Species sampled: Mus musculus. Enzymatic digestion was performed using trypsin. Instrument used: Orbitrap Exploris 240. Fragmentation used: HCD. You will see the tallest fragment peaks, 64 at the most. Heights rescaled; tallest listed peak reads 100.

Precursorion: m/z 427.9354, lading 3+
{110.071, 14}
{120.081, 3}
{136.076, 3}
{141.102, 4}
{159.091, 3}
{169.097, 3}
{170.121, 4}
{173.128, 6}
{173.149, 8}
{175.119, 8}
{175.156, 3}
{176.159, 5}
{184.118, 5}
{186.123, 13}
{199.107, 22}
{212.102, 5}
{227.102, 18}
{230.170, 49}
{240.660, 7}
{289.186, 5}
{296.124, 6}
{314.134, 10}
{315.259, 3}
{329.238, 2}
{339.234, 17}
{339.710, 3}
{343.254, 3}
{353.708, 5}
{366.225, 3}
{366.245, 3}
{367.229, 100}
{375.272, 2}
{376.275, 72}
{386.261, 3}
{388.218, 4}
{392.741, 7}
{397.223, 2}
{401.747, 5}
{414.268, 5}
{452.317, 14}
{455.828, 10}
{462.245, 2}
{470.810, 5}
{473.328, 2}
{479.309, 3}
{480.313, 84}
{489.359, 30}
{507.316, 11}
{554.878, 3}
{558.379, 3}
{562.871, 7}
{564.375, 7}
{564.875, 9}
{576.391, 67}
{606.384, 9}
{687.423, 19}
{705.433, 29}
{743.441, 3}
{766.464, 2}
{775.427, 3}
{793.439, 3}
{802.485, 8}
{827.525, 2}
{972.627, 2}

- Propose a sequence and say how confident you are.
  [+229.1629]-HLPESLK[+229.1629] - 0.99

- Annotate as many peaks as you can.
  Imm-H 110.07; b(1)++ 184.12; int PE-CO 199.11; int PE 227.10; intact tag 230.17; b(2)++ 240.66; b(3)++ 289.19; int PES-H2O 296.12; int PES 314.13; a(1) 339.23; b(4)++ 353.71; b(1) 367.23; y(1) 376.28; b(5)-H2O++ 388.22; y(5)-H2O++ 392.74; b(5)++ 397.22; y(5)++ 401.75; a(2) 452.32; b(2) 480.31; y(2) 489.36; y(3)-H2O 558.38; y(3) 576.39; y(4)-H2O 687.42; y(4) 705.43; b(5)-H2O 775.43; b(5) 793.44; y(5) 802.49

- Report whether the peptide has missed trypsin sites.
  Zero.

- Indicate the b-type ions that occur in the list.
  b1, b2, b3, b4 and b5.

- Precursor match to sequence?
  The computed m/z is 427.9359; the error is therefore -1.1 ppm.

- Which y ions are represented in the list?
  y1, y2, y3, y4 and y5.